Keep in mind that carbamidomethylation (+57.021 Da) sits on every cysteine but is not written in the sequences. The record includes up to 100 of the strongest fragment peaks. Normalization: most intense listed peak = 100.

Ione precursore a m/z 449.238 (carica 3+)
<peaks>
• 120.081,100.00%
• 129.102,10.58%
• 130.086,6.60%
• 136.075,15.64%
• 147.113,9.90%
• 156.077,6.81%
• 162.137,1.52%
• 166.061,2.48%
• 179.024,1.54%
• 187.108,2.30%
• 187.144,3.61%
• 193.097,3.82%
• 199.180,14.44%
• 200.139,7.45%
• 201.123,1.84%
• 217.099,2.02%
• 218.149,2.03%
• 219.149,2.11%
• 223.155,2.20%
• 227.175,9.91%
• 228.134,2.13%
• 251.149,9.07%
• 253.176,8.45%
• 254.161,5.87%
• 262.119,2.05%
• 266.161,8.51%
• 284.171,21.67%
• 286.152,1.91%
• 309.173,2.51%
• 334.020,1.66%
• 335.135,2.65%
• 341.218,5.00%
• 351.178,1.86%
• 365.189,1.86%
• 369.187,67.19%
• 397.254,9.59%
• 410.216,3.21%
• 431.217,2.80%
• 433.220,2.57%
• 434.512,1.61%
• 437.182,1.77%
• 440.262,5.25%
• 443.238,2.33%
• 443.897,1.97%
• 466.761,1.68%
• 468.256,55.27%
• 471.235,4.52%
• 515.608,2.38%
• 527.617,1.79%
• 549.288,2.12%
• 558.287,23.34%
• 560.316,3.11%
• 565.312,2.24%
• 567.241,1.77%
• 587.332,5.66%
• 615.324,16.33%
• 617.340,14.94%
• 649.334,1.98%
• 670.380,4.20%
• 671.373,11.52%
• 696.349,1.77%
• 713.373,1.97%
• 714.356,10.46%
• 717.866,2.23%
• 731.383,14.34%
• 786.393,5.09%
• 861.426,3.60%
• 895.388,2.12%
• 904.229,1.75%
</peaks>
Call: RPDVFNGYLHK
Confidence: 99%
Molecular formula: C62H92N18O16; Cleavages seen: 9 of 10; Source protein: Oxysterol-binding protein (LOC113493943, A0A7E5VHI8); Neutral mass: 1344.692 Da; Residues the ladder does not order: R1-P2
Matched peaks: Imm-F = 120.08; y1-H2O+ = 129.10; y1-NH3+ = 130.09; Imm-Y = 136.08; y1+ = 147.11; int(LH-CO) = 223.16; int(LH) = 251.15; b2+ = 254.16; int(FN) = 262.12; y2-H2O+ = 266.16; y2+ = 284.17; y5++ = 309.17; int(NGY) = 335.14; b3-H2O+ = 351.18; b6++ = 365.19; b3+ = 369.19; y3+ = 397.25; y7-NH3++ = 431.22; a4+ = 440.26; p-H2O+++ = 443.24; b4+ = 468.26; int(GYLH) = 471.24; y4+ = 560.32; a5+ = 587.33; b5+ = 615.32; y5+ = 617.34; y6-NH3+ = 714.36; y6+ = 731.38; b7+ = 786.39; y7-NH3+ = 861.43

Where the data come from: Sampled organism(s): Trichoplusia ni. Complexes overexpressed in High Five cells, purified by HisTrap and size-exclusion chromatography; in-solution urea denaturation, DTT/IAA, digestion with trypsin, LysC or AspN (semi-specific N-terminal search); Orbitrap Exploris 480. Conditions of this sample: strain: High Five cells; material: purified recombinant human UBR4/KCMF1/CALM1 complex with copurified insect proteins; extract: HisTrap affinity and size-exclusion purification. Digestion enzyme: trypsin. Mass spectrometer: Orbitrap Exploris 480. Fragmentation method: HCD.